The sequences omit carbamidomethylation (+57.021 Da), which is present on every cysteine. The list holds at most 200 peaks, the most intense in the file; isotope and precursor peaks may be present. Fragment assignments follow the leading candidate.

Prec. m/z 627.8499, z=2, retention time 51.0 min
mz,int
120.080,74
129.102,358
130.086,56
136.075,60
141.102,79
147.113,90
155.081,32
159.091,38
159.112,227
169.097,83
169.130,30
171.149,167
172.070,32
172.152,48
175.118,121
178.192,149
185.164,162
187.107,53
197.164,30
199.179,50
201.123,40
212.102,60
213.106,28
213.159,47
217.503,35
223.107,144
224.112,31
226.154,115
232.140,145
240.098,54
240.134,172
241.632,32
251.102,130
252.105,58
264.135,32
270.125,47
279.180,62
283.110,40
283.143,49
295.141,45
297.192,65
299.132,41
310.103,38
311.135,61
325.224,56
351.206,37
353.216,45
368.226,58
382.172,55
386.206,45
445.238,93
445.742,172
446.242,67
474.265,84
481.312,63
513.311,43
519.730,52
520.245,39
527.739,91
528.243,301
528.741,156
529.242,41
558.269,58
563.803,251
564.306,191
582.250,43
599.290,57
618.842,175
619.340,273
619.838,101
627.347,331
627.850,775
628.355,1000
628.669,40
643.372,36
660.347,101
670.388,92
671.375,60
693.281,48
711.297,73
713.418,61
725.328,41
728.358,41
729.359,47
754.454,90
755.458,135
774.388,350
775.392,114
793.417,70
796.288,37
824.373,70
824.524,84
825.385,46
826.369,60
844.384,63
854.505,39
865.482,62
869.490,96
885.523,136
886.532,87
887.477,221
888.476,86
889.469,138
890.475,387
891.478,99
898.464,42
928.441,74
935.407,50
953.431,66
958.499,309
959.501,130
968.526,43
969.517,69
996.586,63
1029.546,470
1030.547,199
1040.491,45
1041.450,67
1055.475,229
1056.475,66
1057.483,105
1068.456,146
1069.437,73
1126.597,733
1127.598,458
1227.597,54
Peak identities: 159.09 is imm(W), 175.12 is y1+, 226.15 is b2+, 232.14 is y2+, 240.13 is int(PAA), 279.18 is b3-H2O+, 297.19 is b3+, 351.21 is b4-NH3+, 353.22 is int(PAAI), 368.23 is b4+, 474.27 is y4+, 481.31 is b5+, 563.80 is y10++, 564.31 is y10++ isotope, 618.84 is prec-H2O++, 619.34 is prec-NH3++, 619.84 is prec-NH3++ isotope, 627.85 is prec++, 628.36 is prec++ isotope, 660.35 is y5+, 774.39 is y6+, 775.39 is y6+ isotope, 887.48 is y7+, 888.48 is y7+ isotope, 958.50 is y8+, 959.50 is y8+ isotope, 1029.55 is y9+, 1030.55 is y9+ isotope, 1126.60 is y10+, 1127.60 is y10+ isotope
Match: KPAAINWIEGR (99%)
Mods: none
Theoretical neutral mass: 1253.6881 Da
Mass error: -2.2 ppm
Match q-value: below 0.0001
Taxon: Homo sapiens

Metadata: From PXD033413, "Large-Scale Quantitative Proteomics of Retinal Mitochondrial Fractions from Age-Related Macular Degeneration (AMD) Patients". Sample origin: Homo sapiens. Recorded for this sample: material: retinal pigment epithelium, organelle-enriched fraction; clinical group: early AMD (Minnesota Grading System stage 2). Digestion was done with trypsin. The measurements were made on Orbitrap Fusion Lumos.